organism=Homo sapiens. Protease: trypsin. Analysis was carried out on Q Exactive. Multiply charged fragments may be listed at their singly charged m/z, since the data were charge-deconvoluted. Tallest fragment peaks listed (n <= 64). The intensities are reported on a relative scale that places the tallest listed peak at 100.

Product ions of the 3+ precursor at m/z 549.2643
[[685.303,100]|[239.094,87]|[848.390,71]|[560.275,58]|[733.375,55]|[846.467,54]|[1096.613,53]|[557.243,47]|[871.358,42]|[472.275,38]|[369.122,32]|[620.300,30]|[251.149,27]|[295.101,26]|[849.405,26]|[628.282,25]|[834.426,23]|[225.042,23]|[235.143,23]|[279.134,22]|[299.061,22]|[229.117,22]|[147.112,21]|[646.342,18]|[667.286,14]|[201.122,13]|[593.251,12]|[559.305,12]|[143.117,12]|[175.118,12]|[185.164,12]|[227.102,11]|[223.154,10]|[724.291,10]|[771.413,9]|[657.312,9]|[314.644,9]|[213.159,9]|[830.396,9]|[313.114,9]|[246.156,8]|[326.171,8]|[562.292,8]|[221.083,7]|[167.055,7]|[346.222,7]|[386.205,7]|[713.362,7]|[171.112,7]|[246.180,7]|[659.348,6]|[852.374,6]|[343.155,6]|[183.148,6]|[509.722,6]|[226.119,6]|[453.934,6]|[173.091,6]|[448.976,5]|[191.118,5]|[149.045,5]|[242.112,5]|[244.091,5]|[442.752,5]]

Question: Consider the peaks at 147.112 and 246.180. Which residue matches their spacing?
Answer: The observed gap, 99.068, agrees with the residue mass of valine (V), 99.068.

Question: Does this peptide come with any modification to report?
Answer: No reportable modification.

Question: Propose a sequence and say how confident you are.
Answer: HGGTGFAGIDSSSPEVK
Confidence: high
Other candidates: -

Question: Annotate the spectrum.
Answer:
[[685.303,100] b8|[239.094,87] ?|[848.390,71] y8|[560.275,58] ?|[733.375,55] y7|[846.467,54] ?|[1096.613,53] ?|[557.243,47] b6|[871.358,42] ?|[472.275,38] y4|[369.122,32] ?|[620.300,30] ?|[251.149,27] ?|[295.101,26] ?|[849.405,26] ?|[628.282,25] b7|[834.426,23] ?|[225.042,23] ?|[235.143,23] ?|[279.134,22] ?|[299.061,22] ?|[229.117,22] ?|[147.112,21] y1|[646.342,18] y6|[667.286,14] b8-H2O|[201.122,13] ?|[593.251,12] ?|[559.305,12] y5|[143.117,12] ?|[175.118,12] ?|[185.164,12] ?|[227.102,11] ?|[223.154,10] ?|[724.291,10] ?|[771.413,9] ?|[657.312,9] a8|[314.644,9] b7^2|[213.159,9] ?|[830.396,9] ?|[313.114,9] ?|[246.156,8] ?|[326.171,8] internal-PEV|[562.292,8] ?|[221.083,7] ?|[167.055,7] ?|[346.222,7] ?|[386.205,7] ?|[713.362,7] ?|[171.112,7] ?|[246.180,7] y2|[659.348,6] ?|[852.374,6] ?|[343.155,6] b8^2|[183.148,6] ?|[509.722,6] ?|[226.119,6] ?|[453.934,6] ?|[173.091,6] ?|[448.976,5] ?|[191.118,5] ?|[149.045,5] ?|[242.112,5] ?|[244.091,5] ?|[442.752,5] ?]

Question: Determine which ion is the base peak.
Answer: m/z 685.303 is assigned as b8, that is, the first 8 residues (HGGTGFAG), charge 1+.

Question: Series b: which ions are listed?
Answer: b6, b7 and b8.

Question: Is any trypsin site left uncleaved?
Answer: Zero.